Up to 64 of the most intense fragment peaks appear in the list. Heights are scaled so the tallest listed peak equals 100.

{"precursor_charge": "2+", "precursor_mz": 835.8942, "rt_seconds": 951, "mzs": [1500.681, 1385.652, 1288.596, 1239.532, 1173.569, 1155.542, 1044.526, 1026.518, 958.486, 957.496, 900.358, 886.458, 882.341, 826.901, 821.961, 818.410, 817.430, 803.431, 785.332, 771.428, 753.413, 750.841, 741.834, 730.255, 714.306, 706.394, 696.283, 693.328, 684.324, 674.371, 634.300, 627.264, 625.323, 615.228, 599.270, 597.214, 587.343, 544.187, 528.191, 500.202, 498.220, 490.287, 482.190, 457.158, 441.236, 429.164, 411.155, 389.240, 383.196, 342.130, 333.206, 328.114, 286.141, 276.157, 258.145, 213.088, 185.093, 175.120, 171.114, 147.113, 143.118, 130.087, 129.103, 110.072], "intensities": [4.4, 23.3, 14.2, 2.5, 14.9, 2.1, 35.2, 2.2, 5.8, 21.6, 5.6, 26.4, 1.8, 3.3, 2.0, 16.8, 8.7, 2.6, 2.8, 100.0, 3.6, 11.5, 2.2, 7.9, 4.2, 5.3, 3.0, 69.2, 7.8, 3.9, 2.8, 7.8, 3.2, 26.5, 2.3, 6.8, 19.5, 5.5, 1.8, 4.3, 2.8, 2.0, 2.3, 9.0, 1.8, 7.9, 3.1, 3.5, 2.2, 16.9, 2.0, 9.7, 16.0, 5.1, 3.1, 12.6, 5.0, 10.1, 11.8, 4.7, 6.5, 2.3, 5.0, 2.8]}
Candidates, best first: {"VADPDESADPSPTLEK": "almost certain, 99%"}
Modified residues: none
Molecular formula: C70H111N17O30
Bonds covered: 14 of 15
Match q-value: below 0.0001
Protein match: Transcriptional regulator, Cro/CI family (DVU_1144, Q72CY7)
Protein's organism: Nitratidesulfovibrio vulgaris
Peaks accounted for: y1-18 = 129.10, y1-17 = 130.09, a2 = 143.12, y1 = 147.11, b2 = 171.11, internal-PS = 185.09, internal-DP = 213.09, a3 = 258.15, y2 = 276.16, b3 = 286.14, internal-DPD = 328.11, internal-PDE = 342.13, b4 = 383.20, y3 = 389.24, internal-PDES = 429.16, internal-PTLE = 441.24, internal-DPDE = 457.16, y4 = 490.29, b5 = 498.22, internal-PDESA = 500.20, y5 = 587.34, a6 = 599.27, internal-PDESAD = 615.23, internal-PSPTLE = 625.32, b6 = 627.26, y6 = 674.37, y13-18^2 = 684.32, y13^2 = 693.33, b7-18 = 696.28, y14-18^2 = 741.83, y14^2 = 750.84, y7-18 = 753.41, y7 = 771.43, b8 = 785.33, y8 = 886.46, b9 = 900.36, y9 = 957.50, y10-18 = 1026.52, y10 = 1044.53, y11 = 1173.57, y12 = 1288.60, y13 = 1385.65, y14 = 1500.68

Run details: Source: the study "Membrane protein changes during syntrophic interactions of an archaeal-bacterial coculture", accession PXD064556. Organisms in this study: Nitratidesulfovibrio vulgaris str. Hildenborough and Methanococcus maripaludis S2. Sample details: material: whole cells; medium: CCMA medium, anaerobic, 37 °C; time: stationary phase. Protease used: trypsin. Note that the data were acquired on Orbitrap Exploris 480 with HCD fragmentation.